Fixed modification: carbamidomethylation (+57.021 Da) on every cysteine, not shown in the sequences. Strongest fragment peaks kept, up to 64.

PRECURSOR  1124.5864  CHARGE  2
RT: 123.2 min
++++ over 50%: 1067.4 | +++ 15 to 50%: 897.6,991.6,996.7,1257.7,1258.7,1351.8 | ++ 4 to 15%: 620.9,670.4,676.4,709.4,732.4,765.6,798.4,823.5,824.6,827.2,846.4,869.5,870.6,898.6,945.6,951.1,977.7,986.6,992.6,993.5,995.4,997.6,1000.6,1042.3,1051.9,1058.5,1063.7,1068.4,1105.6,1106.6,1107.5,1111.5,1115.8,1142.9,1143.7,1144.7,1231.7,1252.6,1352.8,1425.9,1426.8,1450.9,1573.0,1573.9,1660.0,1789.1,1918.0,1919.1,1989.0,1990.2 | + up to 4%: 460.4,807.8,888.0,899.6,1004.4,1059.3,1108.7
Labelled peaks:
m/z 460.4: y4
m/z 676.4: y6
m/z 823.5: y7
m/z 991.6: y9
m/z 1105.6: y10
m/z 1252.6: y11
m/z 1351.8: y12
m/z 1450.9: y13
m/z 1067.4: y19++
m/z 670.4: b6
m/z 798.4: b7
m/z 897.6: b8
m/z 996.7: b9
m/z 1143.7: b10
m/z 1257.7: b11
m/z 1425.9: b13
m/z 1573.0: b14
m/z 1789.1: b16
m/z 1918.0: b17
m/z 1989.0: b18
m/z 869.5: a8
m/z 898.6: b8 M+1
m/z 992.6: y9 M+1
m/z 997.6: b9 M+1
m/z 1106.6: y10 M+1
m/z 1258.7: b11 M+1
m/z 1352.8: y12 M+1
m/z 1426.8: b13 M+1
m/z 1573.9: b14 M+1
m/z 1919.1: b17 M+1
Matches:
#1 DREGIVQVVFNPAFSEEALK, probability 0.99
Modifications: none
Formula: C101H158N26O32
Calculated monoisotopic mass: 2247.1535 Da
Precursor mass error: +2.1 ppm
Explained intensity: 72%
Cleavages seen: 12 of 19
From protein: Aspartate--tRNA ligase (aspS, A6QHH2)
Taxon: Staphylococcus aureus
Residues the ladder does not order: R2-V6, P12-A13, S15-E16, L19-K20

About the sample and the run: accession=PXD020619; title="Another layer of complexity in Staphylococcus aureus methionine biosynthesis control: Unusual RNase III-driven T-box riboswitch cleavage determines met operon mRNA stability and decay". Source species: Staphylococcus aureus subsp. aureus str. Newman. The protein sample was treated with trypsin for digestion. Fragmentation mode: CID. Low-resolution MS/MS; allow 0.5 m/z on fragment masses.